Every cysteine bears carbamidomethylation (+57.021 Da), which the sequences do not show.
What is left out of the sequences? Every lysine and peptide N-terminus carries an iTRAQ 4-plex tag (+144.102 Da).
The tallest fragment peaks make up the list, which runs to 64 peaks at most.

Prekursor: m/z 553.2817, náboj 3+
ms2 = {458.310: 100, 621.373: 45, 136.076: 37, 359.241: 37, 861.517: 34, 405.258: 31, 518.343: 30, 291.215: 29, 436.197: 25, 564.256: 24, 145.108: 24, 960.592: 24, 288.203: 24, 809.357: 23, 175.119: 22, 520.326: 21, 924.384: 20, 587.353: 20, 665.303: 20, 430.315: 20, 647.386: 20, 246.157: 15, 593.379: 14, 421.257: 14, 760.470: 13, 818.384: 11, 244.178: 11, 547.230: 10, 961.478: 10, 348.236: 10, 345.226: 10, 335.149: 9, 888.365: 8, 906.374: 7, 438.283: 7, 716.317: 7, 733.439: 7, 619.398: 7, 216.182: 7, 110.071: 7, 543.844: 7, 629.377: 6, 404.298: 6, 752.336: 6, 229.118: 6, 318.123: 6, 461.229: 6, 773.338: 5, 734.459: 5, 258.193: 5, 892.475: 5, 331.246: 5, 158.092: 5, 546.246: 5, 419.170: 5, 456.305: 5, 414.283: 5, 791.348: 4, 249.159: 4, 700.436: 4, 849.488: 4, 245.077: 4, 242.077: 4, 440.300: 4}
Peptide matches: {"TIVYLDGSTQTCR": "99%"}
PTMs: only the fixed ones
Calculated mass: 1656.8263 Da
Precursor mass error: -1.8 ppm
Matched intensity: 54%
Precursor neutral mass: 1656.823 Da
Ions assigned:
- imm Y, 136.08
- whole tag, 145.11
- y(1)-NH3, 158.09
- y(1), 175.12
- internal LD, 229.12
- b(1), 246.16
- y(2)-NH3, 318.12
- a(2), 331.25
- y(2), 335.15
- b(2), 359.24
- y(3)-NH3, 419.17
- a(3), 430.32
- y(3), 436.20
- b(3)-H2O, 440.30
- b(3), 458.31
- y(4)-H2O, 546.25
- y(4)-NH3, 547.23
- y(4), 564.26
- a(4), 593.38
- b(4), 621.37
- y(5), 665.30
- b(5), 734.46
- y(6), 752.34
- y(7)-H2O, 791.35
- y(7), 809.36
- b(6), 849.49
- y(8)-H2O, 906.37
- y(8), 924.38

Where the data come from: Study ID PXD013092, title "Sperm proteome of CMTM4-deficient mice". In terms of species, the sample is from Mus musculus. Sample conditions: material: sperm; itraq mix: Cmtm4 knockout and wild type. For digestion, trypsin was used. Instrument for these spectra: Q Exactive.